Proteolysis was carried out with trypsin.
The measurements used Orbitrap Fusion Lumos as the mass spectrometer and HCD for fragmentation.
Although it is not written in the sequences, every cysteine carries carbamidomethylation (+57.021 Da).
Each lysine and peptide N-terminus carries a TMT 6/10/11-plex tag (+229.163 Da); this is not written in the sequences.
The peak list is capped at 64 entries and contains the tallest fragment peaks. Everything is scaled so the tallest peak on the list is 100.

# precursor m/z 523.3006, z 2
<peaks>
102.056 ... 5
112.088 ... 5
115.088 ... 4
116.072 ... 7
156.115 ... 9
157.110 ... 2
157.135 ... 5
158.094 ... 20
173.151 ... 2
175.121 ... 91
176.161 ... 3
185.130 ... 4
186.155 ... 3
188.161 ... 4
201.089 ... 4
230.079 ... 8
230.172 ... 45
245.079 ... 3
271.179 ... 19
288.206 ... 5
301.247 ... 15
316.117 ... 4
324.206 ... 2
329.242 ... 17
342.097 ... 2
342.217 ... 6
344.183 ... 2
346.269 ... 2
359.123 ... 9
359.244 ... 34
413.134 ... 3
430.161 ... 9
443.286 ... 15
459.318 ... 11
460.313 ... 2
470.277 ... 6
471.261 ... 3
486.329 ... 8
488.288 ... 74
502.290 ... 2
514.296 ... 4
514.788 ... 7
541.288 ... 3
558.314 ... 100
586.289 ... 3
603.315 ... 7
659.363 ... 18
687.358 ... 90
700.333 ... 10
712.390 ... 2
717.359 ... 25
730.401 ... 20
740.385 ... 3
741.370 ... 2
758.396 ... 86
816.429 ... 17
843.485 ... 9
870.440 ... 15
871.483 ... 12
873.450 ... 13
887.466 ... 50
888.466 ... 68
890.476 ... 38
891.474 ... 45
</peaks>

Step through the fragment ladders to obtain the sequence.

The precursor has m/z 523.3006 and charge 2+, which gives a neutral mass of 1044.587 Da.

From a start of water plus a proton (19.018), the y ions read from the C-terminal end:
y1 175.121: +156.103 = R
y2 288.206: +113.085 = L/I
y3 359.244: +71.038 = A
y4 488.288: +129.044 = E
y5 603.315: +115.027 = D
y6 717.359: +114.044 = N
Last y ion to whole peptide (MH+): 328.23 = V with the terminal +229.16

The b ladder begins at 1.007 (a proton) and is read from the N-terminus:
b1 329.242: +328.235 = V with the terminal +229.16
b2 443.286: +114.044 = N
b3 558.314: +115.028 = D
b4 687.358: +129.044 = E
b5 758.396: +71.038 = A
b6 871.483: +113.087 = L/I
End of the b ladder to MH+ - H2O: 156.10 = R

Record: peptide VNDEALR, matched; mass 1044.577 Da, calculated. These steps cannot tell L from I.

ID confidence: high, 99%
Labelled peaks: b3 (558.314), y1 (175.121), b4 (687.358), b5 (758.396), y4 (488.288), cleaved tag (230.172), y3 (359.244), y6 (717.359), y1-NH3 (158.094), a5 (730.401), y2-NH3 (271.179), a4 (659.363), b1 (329.242), a1 (301.247), b2 (443.286), b6 (871.483), y6-NH3 (700.333), a6 (843.485), internal NDEA (430.161), internal NDE (359.123), internal ND (230.079), precursor-NH3 2+ (514.788), y5 (603.315), y4-H2O (470.277), y3-NH3 (342.217), internal AL-CO (157.135), y2 (288.206), E immonium (102.056), R-NH3 immonium (112.088), internal DEA (316.117), precursor-H2O 2+ (514.296), internal AL (185.130), internal EA (201.089), internal DE (245.079), b5-H2O (740.385), y5-NH3 (586.289), y4-NH3 (471.261), b3-NH3 (541.288), b5-NH3 (741.370), y1-H2O (157.110)